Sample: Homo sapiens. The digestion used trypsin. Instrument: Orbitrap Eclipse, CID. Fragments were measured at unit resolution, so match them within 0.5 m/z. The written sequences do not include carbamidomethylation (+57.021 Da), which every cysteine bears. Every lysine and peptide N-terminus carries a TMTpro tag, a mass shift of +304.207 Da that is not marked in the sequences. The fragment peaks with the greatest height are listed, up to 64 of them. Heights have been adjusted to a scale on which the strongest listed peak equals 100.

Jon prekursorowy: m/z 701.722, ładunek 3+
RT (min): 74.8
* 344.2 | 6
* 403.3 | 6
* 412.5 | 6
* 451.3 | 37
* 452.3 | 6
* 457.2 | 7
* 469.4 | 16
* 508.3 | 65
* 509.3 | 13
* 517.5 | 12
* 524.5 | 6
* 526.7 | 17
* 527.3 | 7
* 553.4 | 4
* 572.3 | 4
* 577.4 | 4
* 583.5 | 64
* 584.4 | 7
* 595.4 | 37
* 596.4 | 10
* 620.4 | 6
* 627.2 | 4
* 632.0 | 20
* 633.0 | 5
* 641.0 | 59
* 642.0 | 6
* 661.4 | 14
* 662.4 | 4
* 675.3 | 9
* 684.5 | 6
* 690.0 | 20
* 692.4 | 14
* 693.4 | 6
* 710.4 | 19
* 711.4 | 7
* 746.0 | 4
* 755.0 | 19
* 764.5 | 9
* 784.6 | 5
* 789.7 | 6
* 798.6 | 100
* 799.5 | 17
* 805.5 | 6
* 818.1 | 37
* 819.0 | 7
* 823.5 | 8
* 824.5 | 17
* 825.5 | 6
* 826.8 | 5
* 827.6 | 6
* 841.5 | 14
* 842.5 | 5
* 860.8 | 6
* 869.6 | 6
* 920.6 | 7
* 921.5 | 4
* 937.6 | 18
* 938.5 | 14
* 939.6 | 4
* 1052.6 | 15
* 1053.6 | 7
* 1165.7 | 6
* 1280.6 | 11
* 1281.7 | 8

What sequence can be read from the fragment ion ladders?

Precursor m/z = 701.722, charge = 3+, neutral mass = 2102.144 Da.

Start at 19.018 (water plus a proton) and follow the y series from the C-terminus:
y1 451.3: +432.3 = K(+304.21)
y2 508.3: +57.0 = G
y3 595.4: +87.1 = S
y4 710.4: +115.0 = D
y5 823.5: +113.1 = L/I
Interval from the last y ion to the full peptide (MH+): 1279.7 = an unassigned stretch

The b series is read from the N-terminus and starts from a proton (1.007):
b(n) 661.4: +660.4 = an unassigned stretch
b(n) 824.5: +163.1 = Y
b(n) 937.6: +113.1 = L/I
b(n) 1052.6: +115.0 = D
b(n) 1165.7: +113.1 = L/I
b(n) 1280.6: +114.9 = D

Sequence with mass gaps: [gap 660.4]YLDLDLDSGK. L is written for L/I.

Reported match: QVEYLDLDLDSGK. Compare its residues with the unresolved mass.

660.4: (+304.21)-QVE, 660.377 by calculation
Its calculated mass is 2102.139 Da, and the precursor gives 2102.144.

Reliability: very high, 99%
Assigned peaks:
  451.3 y1
  452.3 y1+i
  469.4 b5(2+)
  508.3 y2
  509.3 y2+i
  517.5 y7-H2O(2+)
  526.7 b6(2+) or y7(2+)
  577.4 y3-H2O
  583.5 b7(2+)
  595.4 y3
  596.4 y3+i
  641.0 b8(2+)
  661.4 b3
  662.4 b3+i
  692.4 y4-H2O
  710.4 y4
  711.4 y4+i
  746.0 b10-H2O(2+)
  755.0 b10(2+)
  798.6 b11(2+)
  805.5 y5-H2O
  818.1 b12-H2O(2+)
  823.5 y5
  824.5 b4
  825.5 b4+i
  937.6 b5
  1052.6 b6
  1053.6 b6+i
  1165.7 b7
  1280.6 b8
  1281.7 b8+i